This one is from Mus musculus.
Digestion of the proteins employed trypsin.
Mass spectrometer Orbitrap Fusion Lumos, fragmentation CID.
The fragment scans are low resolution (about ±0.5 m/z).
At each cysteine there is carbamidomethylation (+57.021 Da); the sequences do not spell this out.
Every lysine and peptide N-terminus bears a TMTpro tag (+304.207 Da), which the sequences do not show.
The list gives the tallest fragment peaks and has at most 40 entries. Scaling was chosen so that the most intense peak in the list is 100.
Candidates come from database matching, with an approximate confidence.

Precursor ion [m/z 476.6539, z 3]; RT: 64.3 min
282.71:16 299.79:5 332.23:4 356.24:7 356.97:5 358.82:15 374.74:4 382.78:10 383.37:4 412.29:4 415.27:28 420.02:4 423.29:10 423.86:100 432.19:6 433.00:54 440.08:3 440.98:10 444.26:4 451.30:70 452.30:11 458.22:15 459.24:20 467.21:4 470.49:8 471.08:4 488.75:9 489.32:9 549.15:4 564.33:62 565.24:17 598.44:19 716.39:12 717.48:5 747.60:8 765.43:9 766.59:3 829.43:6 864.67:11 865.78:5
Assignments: y1 +K (451.30), y2 +I (564.33), y2²⁺ (282.71), y3²⁺ +V (332.23), y4²⁺ +T (382.78), y5²⁺ +V (432.19), y6²⁺ +L (488.75), b4 (765.43), b5 +V (864.67), b5²⁺ (433.00), y5-H2O²⁺ (423.29), b5-H2O²⁺ (423.86), b4 13C (766.59), b5 13C (865.78)
Suggested sequence: FLVTVIK, near certain, 99%
PTMs: only the fixed ones | Elemental formula: C57[13C]14H120N10[15N]4O15 | Backbone bonds with an ion: 6 of 6 | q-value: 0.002 | From protein: Exportin-1 (Xpo1, Q6P5F9) | Organism: Mus musculus | Observed mass: 1426.940 Da | Order not shown by the fragments: none